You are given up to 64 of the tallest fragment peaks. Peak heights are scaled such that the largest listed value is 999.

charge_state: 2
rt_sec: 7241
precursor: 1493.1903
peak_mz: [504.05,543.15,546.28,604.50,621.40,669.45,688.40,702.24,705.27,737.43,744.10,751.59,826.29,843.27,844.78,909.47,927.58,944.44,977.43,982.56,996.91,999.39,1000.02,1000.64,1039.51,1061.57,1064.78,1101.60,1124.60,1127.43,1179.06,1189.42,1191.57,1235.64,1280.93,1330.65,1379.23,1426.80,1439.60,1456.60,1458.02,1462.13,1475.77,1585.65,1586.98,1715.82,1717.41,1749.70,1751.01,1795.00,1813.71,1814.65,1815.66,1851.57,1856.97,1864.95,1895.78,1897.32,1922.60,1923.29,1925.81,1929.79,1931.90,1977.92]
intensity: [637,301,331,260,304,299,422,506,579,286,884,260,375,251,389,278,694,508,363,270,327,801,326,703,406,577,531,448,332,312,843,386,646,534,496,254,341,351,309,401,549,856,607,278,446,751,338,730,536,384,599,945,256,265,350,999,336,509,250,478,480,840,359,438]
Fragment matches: 1191.57: y11, 1456.60: y13 +QH, 1585.65: y14 +E, 1813.71: y16 +VE, 744.10: b6, 843.27: b7 +V, 944.44: b8 +T, 1922.60: b16, 826.29: b7-NH3, 1039.51: b9-H2O
Best match: [Gln->pyro-Glu]-QEPYENVTLDVEEQHQGSVM[Oxidation]QALGER [90%]
Elemental formula: C125H193N35O48S
Calculated monoisotopic mass: 2984.3458 Da
Error: +6.8 ppm
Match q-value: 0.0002
Residues whose order the peaks leave open: Q1-N6, L9-D10, V11-E12, Q14-H15, G17-R26

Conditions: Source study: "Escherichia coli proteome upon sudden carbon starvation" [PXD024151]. The sample comes from Escherichia coli. Sample conditions: material: cells. Digestion protease: trypsin. Instrument used: LTQ Orbitrap Elite. Fragmentation used: CID. Fragment masses are of low resolution, good to about 0.5 m/z.